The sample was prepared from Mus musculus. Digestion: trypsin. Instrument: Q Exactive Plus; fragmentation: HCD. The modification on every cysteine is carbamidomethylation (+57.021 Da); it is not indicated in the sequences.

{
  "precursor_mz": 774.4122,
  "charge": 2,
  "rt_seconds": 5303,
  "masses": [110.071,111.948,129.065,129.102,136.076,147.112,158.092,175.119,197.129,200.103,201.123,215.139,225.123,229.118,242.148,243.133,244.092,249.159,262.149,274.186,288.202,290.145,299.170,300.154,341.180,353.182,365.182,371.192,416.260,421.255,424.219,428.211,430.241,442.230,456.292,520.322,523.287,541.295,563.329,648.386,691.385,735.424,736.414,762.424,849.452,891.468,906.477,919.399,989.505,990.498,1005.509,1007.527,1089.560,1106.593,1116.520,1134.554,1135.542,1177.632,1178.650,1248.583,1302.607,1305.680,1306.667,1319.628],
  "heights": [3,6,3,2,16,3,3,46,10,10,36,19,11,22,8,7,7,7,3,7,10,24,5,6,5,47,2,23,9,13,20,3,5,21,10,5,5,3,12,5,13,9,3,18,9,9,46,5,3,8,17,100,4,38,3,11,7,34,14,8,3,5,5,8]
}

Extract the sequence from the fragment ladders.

The precursor ion (m/z 774.4122, charge 2+) has a neutral mass of 1546.810 Da.

Here is the y series, read from the C-terminus and starting from water plus a proton (19.018):
y1 175.119: +156.101 = R
y2 274.186: +99.067 = V
y3 421.255: +147.069 = F
y4 520.322: +99.067 = V
y5 648.386: +128.064 = Q
y6 735.424: +87.038 = S
y7 849.452: +114.028 = N
y8 906.477: +57.025 = G
y9 1007.527: +101.050 = T
y10 1106.593: +99.066 = V
y11 1177.632: +71.039 = A
y12 1305.680: +128.048 = Q
Final y -> MH+: 242.14 = perhaps E + L/I, or K + N (order unknown)

b series, read from the N-terminus, beginning at a proton (1.007):
b2 243.133: +242.126 = perhaps E + L/I, or K + N (order unknown)
b3 371.192: +128.059 = Q
b4 442.230: +71.038 = A
b5 541.295: +99.065 = V

These singly charged ions give only part of the sequence: [242.126]QAVTGNSQVFVR.

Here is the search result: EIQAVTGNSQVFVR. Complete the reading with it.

242.126 = EI (calculated 242.127)
Peptide mass: 1546.810 Da (calculated).

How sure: 0.99
Assignments:
y9+	1007.53
b3-H2O+	353.18
y1+	175.12
y8+	906.48
y10+	1106.59
int. VT	201.12
y11+	1177.63
b3+	371.19
b4+	442.23
b4-H2O+	424.22
a2+	215.14
y3+	421.26
b2-H2O+	225.12
int. QA	200.10
y6+	735.42
y7+	849.45
y9-NH3+	990.50
int. IQ	242.15
b2+	243.13
y2+	274.19
y4+	520.32
y12+	1305.68
int. QAV	299.17
y5+	648.39
b5-H2O+	523.29
y10-NH3+	1089.56
b5+	541.30
y1-NH3+	158.09
y9-H2O+	989.51
Looks chimeric with: DIANENEAQFQIR [z=2] - b2+ 229.12, y2+ 288.20, b3+ 300.15, y3+ 416.26, y4+ 563.33, y5+ 691.39, y6+ 762.42, y7+ 891.47, y8+ 1005.51, y9+ 1134.55, y11+ 1319.63